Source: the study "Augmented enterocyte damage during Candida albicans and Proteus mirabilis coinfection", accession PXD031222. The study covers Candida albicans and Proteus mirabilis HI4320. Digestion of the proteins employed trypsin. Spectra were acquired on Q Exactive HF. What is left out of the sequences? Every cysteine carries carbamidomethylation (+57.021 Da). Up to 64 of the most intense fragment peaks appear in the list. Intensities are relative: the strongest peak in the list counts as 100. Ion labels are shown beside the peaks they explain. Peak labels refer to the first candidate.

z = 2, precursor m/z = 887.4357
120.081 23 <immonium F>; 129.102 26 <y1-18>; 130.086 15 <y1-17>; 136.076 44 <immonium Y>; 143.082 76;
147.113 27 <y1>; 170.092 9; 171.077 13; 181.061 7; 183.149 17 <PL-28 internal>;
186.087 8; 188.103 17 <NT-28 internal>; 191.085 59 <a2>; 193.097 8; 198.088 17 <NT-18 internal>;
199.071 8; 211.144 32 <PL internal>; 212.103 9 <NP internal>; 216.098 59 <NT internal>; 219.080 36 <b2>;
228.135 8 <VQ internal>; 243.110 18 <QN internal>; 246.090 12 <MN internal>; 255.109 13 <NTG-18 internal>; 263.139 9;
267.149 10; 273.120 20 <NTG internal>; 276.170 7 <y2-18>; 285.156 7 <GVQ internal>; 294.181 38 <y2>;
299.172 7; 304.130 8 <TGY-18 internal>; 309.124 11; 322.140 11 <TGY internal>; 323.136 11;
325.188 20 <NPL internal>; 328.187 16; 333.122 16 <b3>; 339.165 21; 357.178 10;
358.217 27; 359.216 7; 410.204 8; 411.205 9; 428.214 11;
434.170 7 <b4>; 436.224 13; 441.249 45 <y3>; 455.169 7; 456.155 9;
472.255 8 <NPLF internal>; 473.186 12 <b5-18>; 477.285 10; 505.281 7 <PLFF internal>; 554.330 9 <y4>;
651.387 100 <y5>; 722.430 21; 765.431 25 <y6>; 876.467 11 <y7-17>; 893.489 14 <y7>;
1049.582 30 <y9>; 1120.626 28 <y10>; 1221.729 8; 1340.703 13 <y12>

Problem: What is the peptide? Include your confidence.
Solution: SMNTGYAGVQNPLFFK
Posterior probability: 0.99

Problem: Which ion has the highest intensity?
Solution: The ion at m/z 651.387 is y5, corresponding to the last 5 residues (PLFFK), charge 1+.

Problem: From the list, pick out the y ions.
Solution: y1, y2, y3, y4, y5, y6, y7, y9, y10 and y12.

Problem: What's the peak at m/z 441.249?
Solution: m/z 441.249 is identified as y3, representing the last 3 residues (FFK), charge 1+.

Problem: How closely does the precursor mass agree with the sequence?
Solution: A theoretical m/z of 887.4351 puts the error at +0.7 ppm.